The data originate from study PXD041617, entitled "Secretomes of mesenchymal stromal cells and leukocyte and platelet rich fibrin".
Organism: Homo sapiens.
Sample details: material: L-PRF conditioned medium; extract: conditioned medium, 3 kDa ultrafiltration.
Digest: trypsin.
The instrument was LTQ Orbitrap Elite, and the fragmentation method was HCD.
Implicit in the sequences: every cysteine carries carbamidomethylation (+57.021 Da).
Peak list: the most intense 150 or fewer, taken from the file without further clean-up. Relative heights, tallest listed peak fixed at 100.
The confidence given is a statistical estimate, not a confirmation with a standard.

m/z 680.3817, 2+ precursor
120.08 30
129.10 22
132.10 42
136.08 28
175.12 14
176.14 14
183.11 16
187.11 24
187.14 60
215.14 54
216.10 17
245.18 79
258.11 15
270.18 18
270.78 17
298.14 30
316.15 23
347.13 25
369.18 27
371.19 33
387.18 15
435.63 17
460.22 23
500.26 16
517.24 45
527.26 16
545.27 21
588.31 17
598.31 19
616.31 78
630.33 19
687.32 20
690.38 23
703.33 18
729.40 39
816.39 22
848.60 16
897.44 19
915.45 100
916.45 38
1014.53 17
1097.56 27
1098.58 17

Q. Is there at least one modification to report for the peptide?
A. Negative.

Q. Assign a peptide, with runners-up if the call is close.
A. VGLSGMAIADVTLL [99%]

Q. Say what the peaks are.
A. a2 (129.10), y1 (132.10), internal TL-CO (187.14), internal TL (215.14), y2 (245.18), b3 (270.18), internal DVT-H2O (298.14), internal DVT (316.15), internal SGMA (347.13), internal AIAD (371.19), b6-H2O (527.26), b6 (545.27), b7-H2O (598.31), b7 (616.31), b8 (729.40), b10-H2O (897.44), b10 (915.45), b10 13C (916.45), b11 (1014.53), b12-H2O (1097.56)